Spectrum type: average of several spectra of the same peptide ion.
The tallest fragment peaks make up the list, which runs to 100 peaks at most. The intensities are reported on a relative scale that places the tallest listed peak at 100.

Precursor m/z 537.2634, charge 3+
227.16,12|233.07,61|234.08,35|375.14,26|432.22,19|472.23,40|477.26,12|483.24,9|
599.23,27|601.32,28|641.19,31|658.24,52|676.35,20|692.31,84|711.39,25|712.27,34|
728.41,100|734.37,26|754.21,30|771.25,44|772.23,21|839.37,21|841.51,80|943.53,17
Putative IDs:
1. NEYHNLFNFINGK: probable
Chemical formula: C74H104N20O21; Monoisotopic mass: 1608.7685 Da; Matched intensity: 32%; Protein: FACT complex subunit SSRP1 (SSRP1, Q9LEF5); Location: 423-435; Order taken from the database: N1-N5, N8-K13
Fragment ions: 227.16 = b2-NH3, 477.26 = y8++, 641.19 = b5-NH3, 658.24 = b5, 692.31 = y6, 771.25 = b6, 772.23 = b6 M+1, 839.37 = y7

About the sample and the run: Sample source (organism): Zea mays. Method used for fragmentation: HCD. Low-resolution MS/MS; allow 0.5 m/z on fragment masses.